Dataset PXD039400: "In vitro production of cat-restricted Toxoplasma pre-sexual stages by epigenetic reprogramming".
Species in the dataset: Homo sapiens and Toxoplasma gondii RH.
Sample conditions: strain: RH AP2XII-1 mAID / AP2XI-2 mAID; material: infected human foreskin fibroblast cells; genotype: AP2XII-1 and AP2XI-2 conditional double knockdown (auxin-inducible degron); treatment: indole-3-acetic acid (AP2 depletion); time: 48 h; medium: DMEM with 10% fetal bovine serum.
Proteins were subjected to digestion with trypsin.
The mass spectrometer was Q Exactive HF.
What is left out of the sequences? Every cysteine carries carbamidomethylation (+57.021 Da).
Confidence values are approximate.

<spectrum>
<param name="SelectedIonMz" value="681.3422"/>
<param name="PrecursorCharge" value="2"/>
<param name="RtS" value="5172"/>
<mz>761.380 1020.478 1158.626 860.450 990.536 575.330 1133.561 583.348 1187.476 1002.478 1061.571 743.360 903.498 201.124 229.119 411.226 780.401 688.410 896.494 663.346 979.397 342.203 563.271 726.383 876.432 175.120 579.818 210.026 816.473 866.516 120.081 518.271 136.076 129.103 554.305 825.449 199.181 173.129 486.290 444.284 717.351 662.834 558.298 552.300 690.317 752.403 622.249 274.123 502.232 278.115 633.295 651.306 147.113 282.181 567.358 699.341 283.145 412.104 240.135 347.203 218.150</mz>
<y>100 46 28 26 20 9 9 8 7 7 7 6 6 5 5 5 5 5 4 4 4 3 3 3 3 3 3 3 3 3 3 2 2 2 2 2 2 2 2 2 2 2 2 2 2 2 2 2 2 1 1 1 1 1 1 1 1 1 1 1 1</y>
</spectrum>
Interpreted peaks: 175.12 [y1+], 201.12 [a2+], 229.12 [b2+], 274.12 [LC internal], 342.20 [b3+], 347.20 [y3+], 502.23 [b4+], 563.27 [y5+], 743.36 [y7-H2O+], 761.38 [y7+], 860.45 [y8+], 1002.48 [y9-H2O+], 1020.48 [y9+], 1133.56 [y10+]
Candidate: DLLCVPTSEATR (confidence 99%)
PTMs: only the fixed ones
Formula: C56H96N16O21S
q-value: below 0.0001
Protein: ribose-5-phosphate isomerase (BN1205_092300, B9QKE6)
Neutral mass: 1360.670 Da
Residues whose order the peaks leave open: D1-L2, P6-T7, S8-E9, A10-T11
Likely co-fragmented peptide: GM(+15.99)PASSQLPGVFR [z=2] - 575.33 [y5+], 688.41 [y6+], 816.47 [y7+], 990.54 [y9+], 1061.57 [y10+], 1158.63 [y11+]